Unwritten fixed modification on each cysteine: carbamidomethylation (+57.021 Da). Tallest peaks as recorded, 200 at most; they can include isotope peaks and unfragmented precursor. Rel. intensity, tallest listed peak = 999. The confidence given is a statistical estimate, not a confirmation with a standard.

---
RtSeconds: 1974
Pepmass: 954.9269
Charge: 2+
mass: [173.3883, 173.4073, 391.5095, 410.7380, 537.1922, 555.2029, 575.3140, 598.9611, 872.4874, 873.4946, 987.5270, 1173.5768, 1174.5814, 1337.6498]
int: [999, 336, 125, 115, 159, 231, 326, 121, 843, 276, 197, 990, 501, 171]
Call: EVGDDGYGEDPTVSALER
Match confidence: weak, 60%
Observed mass: 1907.839 Da
Labelled peaks: y11+ 1173.5768; y8+ 872.4874; y11+ isotope 1174.5814; y5+ 575.3140; y8+ isotope 873.4946; b6-H2O+ 555.2029; y9+ 987.5270

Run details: In terms of species, the sample is from Ferrimicrobium acidiphilum DSM 19497. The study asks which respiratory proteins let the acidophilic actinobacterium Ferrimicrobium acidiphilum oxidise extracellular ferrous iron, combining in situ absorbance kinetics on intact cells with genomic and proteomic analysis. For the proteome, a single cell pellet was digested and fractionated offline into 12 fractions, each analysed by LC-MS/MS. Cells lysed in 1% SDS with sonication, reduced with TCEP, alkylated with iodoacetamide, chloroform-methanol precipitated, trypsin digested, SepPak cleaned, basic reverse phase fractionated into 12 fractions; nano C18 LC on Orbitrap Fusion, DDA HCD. The sample: run type: fraction series; strain: DSM 19497; material: cells; fraction: basic reverse phase fraction 02. For digestion, trypsin was used. Recorded with HCD fragmentation (instrument: Orbitrap Fusion).